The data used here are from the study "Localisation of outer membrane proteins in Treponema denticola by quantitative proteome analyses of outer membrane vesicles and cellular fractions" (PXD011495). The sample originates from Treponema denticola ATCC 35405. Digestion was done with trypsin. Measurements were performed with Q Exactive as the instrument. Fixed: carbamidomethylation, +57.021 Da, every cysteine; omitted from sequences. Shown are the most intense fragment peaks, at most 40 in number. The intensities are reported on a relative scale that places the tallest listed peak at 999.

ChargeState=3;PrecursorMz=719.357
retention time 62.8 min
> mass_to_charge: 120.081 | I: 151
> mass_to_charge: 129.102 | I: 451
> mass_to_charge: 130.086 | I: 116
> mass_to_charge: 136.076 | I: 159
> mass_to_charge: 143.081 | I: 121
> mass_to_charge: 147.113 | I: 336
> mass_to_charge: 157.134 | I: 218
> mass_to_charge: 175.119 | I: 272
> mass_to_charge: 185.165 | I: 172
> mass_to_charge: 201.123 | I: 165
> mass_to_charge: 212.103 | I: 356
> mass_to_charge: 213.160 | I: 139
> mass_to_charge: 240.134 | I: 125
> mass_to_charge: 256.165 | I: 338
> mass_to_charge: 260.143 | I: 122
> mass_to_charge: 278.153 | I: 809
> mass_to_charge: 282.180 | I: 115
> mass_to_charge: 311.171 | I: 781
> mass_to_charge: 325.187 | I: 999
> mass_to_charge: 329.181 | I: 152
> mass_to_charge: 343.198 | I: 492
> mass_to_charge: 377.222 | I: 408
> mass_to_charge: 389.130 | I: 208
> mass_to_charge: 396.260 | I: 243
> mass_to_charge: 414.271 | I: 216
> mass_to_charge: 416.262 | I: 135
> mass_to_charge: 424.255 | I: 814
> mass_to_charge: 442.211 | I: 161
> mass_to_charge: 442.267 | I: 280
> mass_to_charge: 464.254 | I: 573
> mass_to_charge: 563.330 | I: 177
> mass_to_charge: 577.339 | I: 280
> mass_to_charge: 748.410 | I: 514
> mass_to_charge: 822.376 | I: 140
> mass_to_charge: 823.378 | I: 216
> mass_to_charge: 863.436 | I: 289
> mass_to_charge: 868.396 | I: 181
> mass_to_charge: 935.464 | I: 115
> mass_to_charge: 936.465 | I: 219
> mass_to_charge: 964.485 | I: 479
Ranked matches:
  AIDHGIM[Oxidation]NPNITDGQFAGLR (90%)
PTMs: oxidation on M7; Elemental formula: C92H146N28O30S; Share of listed intensity explained: 20%; Bond coverage: 7 of 19; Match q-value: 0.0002; From protein: 5'-nucleotidase family protein (TDE_2257, Q73KG1); Protein positions: 428-447; Organism: Treponema denticola; Precursor neutral mass: 2155.049 Da; Residues the ladder does not order: A1-N8, P9-I11, G14-Q15, A17-L19
Fragment ions: 120.08 -> F immonium, 157.13 -> a2, 175.12 -> y1, 416.26 -> y4, 563.33 -> y5, 748.41 -> y7, 863.44 -> y8, 868.40 -> b8, 964.49 -> y9